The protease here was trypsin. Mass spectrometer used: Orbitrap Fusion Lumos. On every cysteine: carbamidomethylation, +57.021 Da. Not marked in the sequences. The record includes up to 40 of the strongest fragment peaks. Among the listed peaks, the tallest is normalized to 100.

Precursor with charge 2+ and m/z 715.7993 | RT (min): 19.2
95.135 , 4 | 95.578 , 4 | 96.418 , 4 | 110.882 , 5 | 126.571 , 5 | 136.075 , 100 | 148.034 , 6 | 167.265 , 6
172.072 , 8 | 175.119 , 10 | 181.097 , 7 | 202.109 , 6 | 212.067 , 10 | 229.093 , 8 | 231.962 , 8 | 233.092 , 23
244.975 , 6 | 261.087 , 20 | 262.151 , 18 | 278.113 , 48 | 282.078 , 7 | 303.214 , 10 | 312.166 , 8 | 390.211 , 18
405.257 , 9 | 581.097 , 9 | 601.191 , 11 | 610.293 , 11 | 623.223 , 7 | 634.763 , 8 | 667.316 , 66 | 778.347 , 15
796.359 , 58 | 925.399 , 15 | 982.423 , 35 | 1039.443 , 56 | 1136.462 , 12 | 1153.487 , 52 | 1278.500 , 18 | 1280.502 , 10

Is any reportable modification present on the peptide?
No, there is none to report.

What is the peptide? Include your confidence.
{"YNNGGEEGGYQSR": "99%"}

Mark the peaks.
{"175.119": "y1+", "262.151": "y2+", "390.211": "y3+", "610.293": "y5+", "667.316": "y6+", "796.359": "y7+", "925.399": "y8+", "982.423": "y9+", "1039.443": "y10+", "1153.487": "y11+", "278.113": "b2+", "778.347": "y7-H2O+", "1136.462": "y11-NH3+", "261.087": "b2-NH3+", "172.072": "internal NG", "229.093": "internal NN", "136.075": "immonium Y"}

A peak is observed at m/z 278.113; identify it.
The peak at m/z 278.113 is b2+: the first 2 residues (YN), charge 1+.

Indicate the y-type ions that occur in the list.
y1, y2, y3, y5, y6, y7, y8, y9, y10 and y11.

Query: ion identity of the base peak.
For m/z 136.075, the assignment is immonium Y: the immonium ion of tyrosine.

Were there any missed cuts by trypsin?
No.